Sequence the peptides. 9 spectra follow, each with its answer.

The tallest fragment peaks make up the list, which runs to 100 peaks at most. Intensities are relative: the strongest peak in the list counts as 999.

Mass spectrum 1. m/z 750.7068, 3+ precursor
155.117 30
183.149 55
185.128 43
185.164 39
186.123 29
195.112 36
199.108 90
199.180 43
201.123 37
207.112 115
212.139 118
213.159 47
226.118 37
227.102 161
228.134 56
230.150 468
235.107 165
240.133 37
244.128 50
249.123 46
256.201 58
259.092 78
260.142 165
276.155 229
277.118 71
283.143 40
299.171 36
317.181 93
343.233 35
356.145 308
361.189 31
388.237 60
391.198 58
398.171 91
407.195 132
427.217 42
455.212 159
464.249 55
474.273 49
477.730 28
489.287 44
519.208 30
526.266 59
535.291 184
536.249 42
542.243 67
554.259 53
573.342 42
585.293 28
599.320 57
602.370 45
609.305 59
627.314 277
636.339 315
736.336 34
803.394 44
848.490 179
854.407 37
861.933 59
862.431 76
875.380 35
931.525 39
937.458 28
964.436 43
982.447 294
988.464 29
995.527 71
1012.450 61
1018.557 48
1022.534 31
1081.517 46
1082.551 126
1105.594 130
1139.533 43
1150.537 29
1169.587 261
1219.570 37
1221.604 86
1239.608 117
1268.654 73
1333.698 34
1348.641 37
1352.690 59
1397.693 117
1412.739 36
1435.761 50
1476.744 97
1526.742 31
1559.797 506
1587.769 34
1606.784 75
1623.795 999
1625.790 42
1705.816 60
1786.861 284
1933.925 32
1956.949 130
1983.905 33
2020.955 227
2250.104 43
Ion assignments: 185.164 -> int(VL-CO), 199.108 -> int(PE-CO), 207.112 -> int(SF-CO), 212.139 -> b2-H2O, 213.159 -> int(VL), 227.102 -> int(PE), 230.150 -> b2, 235.107 -> int(SF), 259.092 -> int(EE), 260.142 -> int(KM), 276.155 -> y2, 299.171 -> b3-H2O, 317.181 -> b3, 343.233 -> int(LTK), 356.145 -> int(PEE), 361.189 -> int(TKM), 388.237 -> int(KMK), 398.171 -> int(SFY), 407.195 -> y3, 455.212 -> int(PEEV), 464.249 -> b4, 474.273 -> int(LTKM), 489.287 -> int(TKMK), 519.208 -> int(YPEE), 526.266 -> int(KSFY), 535.291 -> y4, 542.243 -> int(PEEVS), 585.293 -> y10^2+, 599.320 -> a5, 609.305 -> b5-H2O, 627.314 -> b5, 636.339 -> y5, 803.394 -> y14-H2O^2+, 848.490 -> y7, 931.525 -> y8-CH4SO, 964.436 -> b8-H2O, 982.447 -> b8, 995.527 -> y8, 1018.557 -> y9-CH4SO, 1081.517 -> b9, 1082.551 -> y9, 1105.594 -> y10-CH4SO, 1150.537 -> b10-H2O, 1169.587 -> y10, 1268.654 -> y11, 1333.698 -> y12-CH4SO, 1397.693 -> y12, 1526.742 -> y13, 1559.797 -> y14-CH4SO, 1623.795 -> y14, 1786.861 -> y15, 1933.925 -> y16, 1956.949 -> b17-H2O, 2020.955 -> y17, 2250.104 -> p
Assignment: TKSFYPEEVSSM(ox)VLTKMKE (prob. 0.99)
Chemical formula: C99H160N22O33S2
Measured neutral mass: 2249.099 Da

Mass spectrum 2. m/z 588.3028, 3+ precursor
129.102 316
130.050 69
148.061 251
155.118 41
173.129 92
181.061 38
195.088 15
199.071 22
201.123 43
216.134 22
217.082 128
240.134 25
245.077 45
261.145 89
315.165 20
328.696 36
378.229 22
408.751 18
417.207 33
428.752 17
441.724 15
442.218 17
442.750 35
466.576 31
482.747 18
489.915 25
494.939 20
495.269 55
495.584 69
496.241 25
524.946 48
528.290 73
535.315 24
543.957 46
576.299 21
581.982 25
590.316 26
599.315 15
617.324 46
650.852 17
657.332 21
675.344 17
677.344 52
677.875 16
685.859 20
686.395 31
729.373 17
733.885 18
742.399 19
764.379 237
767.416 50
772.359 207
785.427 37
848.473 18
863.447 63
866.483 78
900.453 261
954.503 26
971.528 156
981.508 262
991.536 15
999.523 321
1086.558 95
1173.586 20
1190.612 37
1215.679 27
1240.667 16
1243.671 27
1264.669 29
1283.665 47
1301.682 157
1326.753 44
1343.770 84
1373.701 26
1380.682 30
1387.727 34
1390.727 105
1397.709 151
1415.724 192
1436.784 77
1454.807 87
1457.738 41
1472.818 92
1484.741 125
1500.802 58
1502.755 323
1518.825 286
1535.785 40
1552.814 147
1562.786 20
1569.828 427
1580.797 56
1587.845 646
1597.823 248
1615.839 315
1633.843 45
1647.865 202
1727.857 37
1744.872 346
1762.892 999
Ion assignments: 130.050 -> y1-H2O, 148.061 -> y1, 173.129 -> int(SL-CO), 201.123 -> int(SL), 216.134 -> int(SK), 217.082 -> a2, 245.077 -> b2, 261.145 -> y2, 315.165 -> int(NSL), 417.207 -> int(SSKN), 441.724 -> b7-H2O^2+, 442.218 -> b7-NH3^2+, 528.290 -> int(KQRD), 590.316 -> y5, 657.332 -> b5, 677.344 -> y6, 764.379 -> y7, 772.359 -> b6, 863.447 -> y8, 900.453 -> b7, 971.528 -> a8, 981.508 -> b8-H2O, 991.536 -> y9, 999.523 -> b8, 1086.558 -> b9, 1173.586 -> b10, 1283.665 -> b11-H2O, 1301.682 -> b11, 1373.701 -> y12-NH3, 1387.727 -> a12, 1390.727 -> y12, 1397.709 -> b12-H2O, 1415.724 -> b12, 1484.741 -> b13-H2O, 1500.802 -> y13-H2O, 1502.755 -> b13, 1518.825 -> y13, 1587.845 -> a14, 1597.823 -> b14-H2O, 1615.839 -> b14, 1647.865 -> y14, 1762.892 -> p
Assignment: DEKQRDKVSSKNSLE (prob. 0.99)
Chemical formula: C71H123N23O29
Measured neutral mass: 1761.887 Da

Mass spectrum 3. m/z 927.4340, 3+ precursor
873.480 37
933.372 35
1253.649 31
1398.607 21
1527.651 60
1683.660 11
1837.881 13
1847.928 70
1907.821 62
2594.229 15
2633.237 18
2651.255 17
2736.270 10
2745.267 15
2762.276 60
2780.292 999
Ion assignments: 873.480 -> y8, 933.372 -> b8, 1253.649 -> y12, 1398.607 -> b12, 1527.651 -> b13, 1847.928 -> y17, 1907.821 -> b17, 2594.229 -> y23, 2633.237 -> b24, 2780.292 -> p
Assignment: GERTEC(cam)AEPPRDEPPADGALKRAEE (prob. 0.90)
Chemical formula: C113H182N36O44S
Measured neutral mass: 2779.280 Da

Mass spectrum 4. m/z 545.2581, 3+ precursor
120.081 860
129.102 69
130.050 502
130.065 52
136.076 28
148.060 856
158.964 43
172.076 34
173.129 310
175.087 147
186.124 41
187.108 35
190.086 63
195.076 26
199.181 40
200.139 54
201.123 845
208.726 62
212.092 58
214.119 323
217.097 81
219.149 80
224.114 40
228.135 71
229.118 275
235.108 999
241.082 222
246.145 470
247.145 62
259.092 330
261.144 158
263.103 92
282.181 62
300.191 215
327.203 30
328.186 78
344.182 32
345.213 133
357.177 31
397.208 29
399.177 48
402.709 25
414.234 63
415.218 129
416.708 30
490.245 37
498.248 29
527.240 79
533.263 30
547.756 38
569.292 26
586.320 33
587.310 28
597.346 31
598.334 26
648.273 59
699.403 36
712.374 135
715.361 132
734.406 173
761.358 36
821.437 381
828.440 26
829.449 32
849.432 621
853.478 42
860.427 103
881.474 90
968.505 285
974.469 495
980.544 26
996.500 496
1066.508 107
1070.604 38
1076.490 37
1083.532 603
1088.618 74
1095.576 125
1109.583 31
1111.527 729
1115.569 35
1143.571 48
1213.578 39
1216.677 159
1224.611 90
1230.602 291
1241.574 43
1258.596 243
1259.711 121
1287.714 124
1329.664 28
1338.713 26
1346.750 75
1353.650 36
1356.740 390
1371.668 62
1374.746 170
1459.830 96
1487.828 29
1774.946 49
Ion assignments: 120.081 -> immonium F, 130.050 -> y1-H2O, 148.060 -> y1, 235.108 -> a2, 259.092 -> y2-H2O, 263.103 -> b2, 327.203 -> int(LVN), 399.177 -> int(NHF), 498.248 -> int(VNHF), 547.756 -> b9-NH3^2+, 648.273 -> b5, 761.358 -> b6, 860.427 -> b7, 974.469 -> b8, 1083.532 -> a9, 1111.527 -> b9, 1230.602 -> a10, 1241.574 -> b10-NH3, 1258.596 -> b10, 1353.650 -> y11-H2O, 1371.668 -> y11
Assignment: DFDNRLVNHFVEE (prob. 0.99)
Chemical formula: C72H104N20O24
Measured neutral mass: 1632.752 Da

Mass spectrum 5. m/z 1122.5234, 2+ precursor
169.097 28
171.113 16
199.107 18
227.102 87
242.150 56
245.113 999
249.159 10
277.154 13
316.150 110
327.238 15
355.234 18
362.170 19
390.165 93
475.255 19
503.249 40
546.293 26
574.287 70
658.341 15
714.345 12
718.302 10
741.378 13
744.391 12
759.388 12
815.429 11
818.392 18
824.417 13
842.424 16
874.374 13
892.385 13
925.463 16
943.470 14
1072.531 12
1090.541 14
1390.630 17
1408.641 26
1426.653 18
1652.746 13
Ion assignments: 169.097 -> int(AP), 171.113 -> b2, 199.107 -> int(TP), 227.102 -> y2-H2O, 242.150 -> b3, 245.113 -> y2, 249.159 -> int(YL-CO), 277.154 -> int(YL), 316.150 -> y3, 327.238 -> a4, 355.234 -> b4, 390.165 -> int(PEY), 503.249 -> int(PEYL), 574.287 -> y5-H2O, 658.341 -> b7, 741.378 -> b8-H2O, 759.388 -> b8, 818.392 -> y7, 842.424 -> b9-H2O, 943.470 -> b10-H2O, 1090.541 -> b11-H2O, 1408.641 -> b14-H2O, 1426.653 -> b14, 1652.746 -> b16
Assignment: GIAISDTTTTFC(cam)GTPEYLAPE (prob. 0.90)
Chemical formula: C98H150N22O36S
Measured neutral mass: 2243.032 Da

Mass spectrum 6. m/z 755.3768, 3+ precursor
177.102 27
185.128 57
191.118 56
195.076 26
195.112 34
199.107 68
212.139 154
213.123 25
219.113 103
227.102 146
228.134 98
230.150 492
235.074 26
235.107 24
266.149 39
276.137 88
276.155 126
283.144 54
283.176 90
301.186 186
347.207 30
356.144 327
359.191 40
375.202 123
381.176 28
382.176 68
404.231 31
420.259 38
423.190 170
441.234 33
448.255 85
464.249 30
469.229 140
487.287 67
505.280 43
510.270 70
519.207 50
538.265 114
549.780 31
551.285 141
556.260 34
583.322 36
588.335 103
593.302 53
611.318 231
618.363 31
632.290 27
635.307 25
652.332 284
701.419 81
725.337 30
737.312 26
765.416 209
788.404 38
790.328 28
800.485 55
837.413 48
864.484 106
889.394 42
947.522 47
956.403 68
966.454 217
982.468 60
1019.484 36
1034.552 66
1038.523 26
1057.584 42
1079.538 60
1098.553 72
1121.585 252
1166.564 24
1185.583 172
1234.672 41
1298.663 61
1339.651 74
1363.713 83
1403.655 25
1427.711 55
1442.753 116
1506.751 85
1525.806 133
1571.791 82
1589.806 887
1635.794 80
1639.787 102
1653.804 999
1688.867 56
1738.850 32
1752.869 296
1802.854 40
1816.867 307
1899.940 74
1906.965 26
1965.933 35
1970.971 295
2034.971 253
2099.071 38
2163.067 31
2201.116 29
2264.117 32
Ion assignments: 191.118 -> int(AF-CO), 199.107 -> int(PE-CO), 212.139 -> b2-H2O, 213.123 -> b2-NH3, 219.113 -> int(AF), 227.102 -> int(PE), 230.150 -> b2, 235.074 -> int(SM(ox)), 276.137 -> int(KM(ox)), 276.155 -> y2, 283.176 -> b3-H2O, 301.186 -> b3, 347.207 -> int(KAF), 356.144 -> int(PEE), 359.191 -> y3-CH4SO, 382.176 -> int(AFY), 404.231 -> int(KM(ox)K), 420.259 -> a4, 423.190 -> y3, 448.255 -> b4, 469.229 -> int(PEEI), 487.287 -> y4-CH4SO, 505.280 -> int(TKM(ox)K), 510.270 -> int(KAFY), 519.207 -> int(YPEE), 549.780 -> y9^2+, 551.285 -> y4, 556.260 -> int(PEEIS), 583.322 -> a5, 588.335 -> y5-CH4SO, 611.318 -> b5, 635.307 -> y5-NH3, 652.332 -> y5, 701.419 -> y6-CH4SO, 765.416 -> y6, 800.485 -> y7-CH4SO, 837.413 -> b7, 864.484 -> y7, 947.522 -> y8-CH4SO, 966.454 -> b8, 982.468 -> y16^2+, 1034.552 -> y9-CH4SO, 1079.538 -> b9, 1098.553 -> y9, 1121.585 -> y10-CH4SO, 1166.564 -> b10, 1185.583 -> y10, 1234.672 -> y11-CH4SO, 1298.663 -> y11, 1363.713 -> y12-CH4SO, 1427.711 -> y12, 1589.806 -> y14-CH4SO, 1635.794 -> y14-H2O, 1653.804 -> y14, 1752.869 -> y15-CH4SO, 1816.867 -> y15, 1899.940 -> y16-CH4SO, 1970.971 -> b17-H2O, 2034.971 -> y17, 2099.071 -> y18-CH4SO, 2163.067 -> y18, 2264.117 -> p
Assignment: TKAFYPEEISSM(ox)VLTKM(ox)KE (prob. 0.99)
Chemical formula: C100H162N22O33S2
Measured neutral mass: 2263.109 Da

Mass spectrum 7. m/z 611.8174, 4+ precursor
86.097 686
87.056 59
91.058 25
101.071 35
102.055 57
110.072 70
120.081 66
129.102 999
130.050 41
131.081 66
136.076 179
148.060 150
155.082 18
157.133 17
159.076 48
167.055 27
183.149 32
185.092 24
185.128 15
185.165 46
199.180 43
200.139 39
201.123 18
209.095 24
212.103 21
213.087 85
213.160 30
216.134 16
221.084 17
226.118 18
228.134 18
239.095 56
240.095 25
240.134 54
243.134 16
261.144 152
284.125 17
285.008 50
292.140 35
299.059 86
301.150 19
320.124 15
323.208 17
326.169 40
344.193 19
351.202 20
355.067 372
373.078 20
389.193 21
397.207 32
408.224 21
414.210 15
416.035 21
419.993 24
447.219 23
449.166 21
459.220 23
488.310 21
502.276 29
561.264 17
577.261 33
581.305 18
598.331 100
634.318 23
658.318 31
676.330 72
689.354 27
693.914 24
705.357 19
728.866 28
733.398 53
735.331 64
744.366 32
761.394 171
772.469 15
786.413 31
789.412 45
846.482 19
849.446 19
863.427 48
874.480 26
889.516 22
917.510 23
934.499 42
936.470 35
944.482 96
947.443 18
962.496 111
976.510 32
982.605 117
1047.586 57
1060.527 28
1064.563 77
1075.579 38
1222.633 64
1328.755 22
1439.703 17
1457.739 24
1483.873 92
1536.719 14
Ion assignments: 86.097 -> immonium L/I, 87.056 -> immonium N, 101.071 -> a1, 102.055 -> immonium E, 130.050 -> y1-H2O, 136.076 -> immonium Y, 148.060 -> y1, 240.095 -> b2-H2O, 326.169 -> int(PDL), 397.207 -> int(PDLA), 414.210 -> b3, 447.219 -> y4, 561.264 -> y5, 581.305 -> b5-NH3, 598.331 -> b5, 689.354 -> y6, 728.866 -> y13^2+, 733.398 -> a6, 744.366 -> b6-NH3, 761.394 -> b6, 846.482 -> a7, 874.480 -> b7, 947.443 -> y8, 1060.527 -> y9, 1439.703 -> y13-NH3
Assignment: QERLAYINPDLALEEKNKGNE (prob. 0.99)
Chemical formula: C105H170N30O37
Measured neutral mass: 2443.240 Da

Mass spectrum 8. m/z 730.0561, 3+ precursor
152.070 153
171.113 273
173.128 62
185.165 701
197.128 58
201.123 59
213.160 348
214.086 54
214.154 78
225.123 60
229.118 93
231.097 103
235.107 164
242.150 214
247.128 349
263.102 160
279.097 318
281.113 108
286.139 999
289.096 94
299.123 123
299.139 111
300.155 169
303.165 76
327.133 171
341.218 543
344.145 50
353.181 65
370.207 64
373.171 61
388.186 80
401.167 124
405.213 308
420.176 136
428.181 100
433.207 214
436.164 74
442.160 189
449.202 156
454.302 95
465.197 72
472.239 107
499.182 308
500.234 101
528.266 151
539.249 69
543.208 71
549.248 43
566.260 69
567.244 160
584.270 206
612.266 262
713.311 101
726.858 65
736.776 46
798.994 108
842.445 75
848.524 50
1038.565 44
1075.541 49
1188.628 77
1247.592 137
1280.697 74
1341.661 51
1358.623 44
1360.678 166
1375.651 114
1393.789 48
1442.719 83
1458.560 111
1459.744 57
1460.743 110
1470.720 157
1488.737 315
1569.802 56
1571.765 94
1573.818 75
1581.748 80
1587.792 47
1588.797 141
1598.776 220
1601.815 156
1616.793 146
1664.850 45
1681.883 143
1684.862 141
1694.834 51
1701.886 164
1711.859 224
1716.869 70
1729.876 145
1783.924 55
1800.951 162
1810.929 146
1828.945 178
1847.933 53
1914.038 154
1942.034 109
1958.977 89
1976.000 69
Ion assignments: 185.165 -> a2, 213.160 -> b2, 229.118 -> y2-H2O, 247.128 -> y2, 341.218 -> b3, 370.207 -> int(QLQ), 436.164 -> int(C(cam)QF), 454.302 -> b4, 549.248 -> int(IC(cam)QF), 1038.565 -> b9, 1280.697 -> b11, 1393.789 -> b12, 1588.797 -> y13-H2O, 1664.850 -> b14-NH3, 1681.883 -> b14, 1800.951 -> a15, 1810.929 -> b15-H2O, 1828.945 -> b15, 1847.933 -> y15, 1914.038 -> a16, 1942.034 -> b16, 1958.977 -> y16-NH3, 1976.000 -> y16
Assignment: VIQLQGDQRKNIC(cam)QFLVE (prob. 0.99)
Chemical formula: C95H158N28O29S
Measured neutral mass: 2187.146 Da

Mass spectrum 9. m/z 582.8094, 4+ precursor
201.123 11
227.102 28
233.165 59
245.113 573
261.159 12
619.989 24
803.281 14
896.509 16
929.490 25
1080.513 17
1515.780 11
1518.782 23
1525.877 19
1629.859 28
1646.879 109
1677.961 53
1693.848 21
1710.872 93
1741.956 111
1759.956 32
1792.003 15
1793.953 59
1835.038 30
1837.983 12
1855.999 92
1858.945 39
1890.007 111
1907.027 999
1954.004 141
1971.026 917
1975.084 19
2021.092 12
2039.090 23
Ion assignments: 227.102 -> y2-H2O, 233.165 -> a2, 245.113 -> y2, 261.159 -> b2, 1525.877 -> b12, 1677.961 -> b14-CH4SO, 1741.956 -> b14, 1792.003 -> b15-CH4SO, 1837.983 -> b15-H2O, 1855.999 -> b15, 1907.027 -> b16-CH4SO, 1954.004 -> b16-NH3, 1971.026 -> b16
Assignment: LFKM(ox)RAKLFRFASENDLPE (prob. 0.90)
Chemical formula: C106H166N28O29S
Measured neutral mass: 2327.208 Da

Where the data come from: Organism: Homo sapiens. Affinity- and ion-exchange-purified Sgk3 was reduced, alkylated with iodoacetamide, digested with GluC in urea/ammonium bicarbonate, and desalted on C18 stagetips. Nano-LC on a C18 column with a 60 min gradient, then data-dependent HCD on a Q Exactive HF or HF-X. Recorded for this sample: strain: HEK 293T cells (expression host); material: purified recombinant Sgk3 protein; extract: GluC digest. Protease used: Glu-C. Multiply charged fragments may be listed at their singly charged m/z, since the data were charge-deconvoluted.